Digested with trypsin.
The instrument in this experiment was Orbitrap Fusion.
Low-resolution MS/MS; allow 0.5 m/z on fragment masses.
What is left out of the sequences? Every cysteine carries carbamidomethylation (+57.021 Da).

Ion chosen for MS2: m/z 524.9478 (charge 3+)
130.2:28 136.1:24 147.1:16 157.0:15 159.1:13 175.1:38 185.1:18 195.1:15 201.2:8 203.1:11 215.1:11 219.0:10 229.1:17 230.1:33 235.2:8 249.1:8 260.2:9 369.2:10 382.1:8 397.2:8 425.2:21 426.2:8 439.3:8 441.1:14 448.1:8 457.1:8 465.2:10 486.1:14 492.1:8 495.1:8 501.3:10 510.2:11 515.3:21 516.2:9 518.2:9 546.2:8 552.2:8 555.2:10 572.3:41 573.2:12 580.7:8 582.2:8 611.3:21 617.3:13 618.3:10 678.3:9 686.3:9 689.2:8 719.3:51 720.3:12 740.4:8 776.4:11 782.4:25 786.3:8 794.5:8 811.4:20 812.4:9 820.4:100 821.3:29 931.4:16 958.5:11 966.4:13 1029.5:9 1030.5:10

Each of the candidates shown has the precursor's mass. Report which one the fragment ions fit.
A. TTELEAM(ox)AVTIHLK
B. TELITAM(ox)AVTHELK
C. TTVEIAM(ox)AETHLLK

The answer is C. Matched b and y ions per candidate: 9 for A, 6 for B and 13 for C.

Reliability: 0.99
Annotation:
y10 2+ 572.3
a2 175.1
y9 2+ 515.3
y5 611.3
y7 811.4
b2-H2O 185.1
y1 147.1
y4 510.2
y8 958.5
b2 203.1
y2 260.2
y12 2+ 686.3
y9 1029.5
y7 isotope 812.4
y7-NH3 794.5
y6 740.4